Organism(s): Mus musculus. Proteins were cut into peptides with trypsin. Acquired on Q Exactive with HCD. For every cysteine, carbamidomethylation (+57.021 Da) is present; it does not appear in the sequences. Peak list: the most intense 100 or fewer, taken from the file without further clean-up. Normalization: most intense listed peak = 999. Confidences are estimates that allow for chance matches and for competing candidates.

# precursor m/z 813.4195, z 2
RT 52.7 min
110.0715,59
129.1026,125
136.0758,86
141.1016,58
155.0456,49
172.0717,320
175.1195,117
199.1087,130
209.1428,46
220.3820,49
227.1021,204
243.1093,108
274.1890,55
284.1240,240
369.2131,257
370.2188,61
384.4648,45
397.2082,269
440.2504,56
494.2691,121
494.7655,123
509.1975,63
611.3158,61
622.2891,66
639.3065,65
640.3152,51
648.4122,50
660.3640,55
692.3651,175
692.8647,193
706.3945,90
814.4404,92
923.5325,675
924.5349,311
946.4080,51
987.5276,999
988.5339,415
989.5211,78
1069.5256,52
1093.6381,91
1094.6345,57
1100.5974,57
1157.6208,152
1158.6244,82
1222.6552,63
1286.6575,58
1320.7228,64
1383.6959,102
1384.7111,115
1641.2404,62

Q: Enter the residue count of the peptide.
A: Peptide length = 15 residues.

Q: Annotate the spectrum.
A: y(1) +R 175.1195; y(2) +V 274.1890; y(8) 987.5276; y(8)^2+ 494.2691; y(9) +L 1100.5974; y(10) +G 1157.6208; y(11) +E 1286.6575; y(12)^2+ +P 692.3651; b(2) +GN 172.0717; b(3) +A 243.1093; b(7) 639.3065; y(8)-CH4SO 923.5325; y(10)-CH4SO 1093.6381; y(12)-CH4SO^2+ 660.3640; b(2)-NH3 155.0456; b(6)-NH3 509.1975; b(7)-NH3 622.2891; a(7) 611.3158; internal PE-CO 199.1087; internal PE 227.1021; internal PEG 284.1240; internal PEGL 397.2082; b(7) iso1 640.3152; y(12)^2+ iso1 692.8647; y(8)-CH4SO iso1 924.5349; y(8) iso1 988.5339; y(10)-CH4SO iso1 1094.6345; y(10) iso1 1158.6244

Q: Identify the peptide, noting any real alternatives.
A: GNAPEGLPQLM[+15.9949]EVVR
Certainty: 99%

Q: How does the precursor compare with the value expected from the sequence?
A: Error in ppm: +0.1 (calculated m/z 813.4194).

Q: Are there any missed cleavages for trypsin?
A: No, none.

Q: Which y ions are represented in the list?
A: y1, y2, y8, y9, y10, y11 and y12.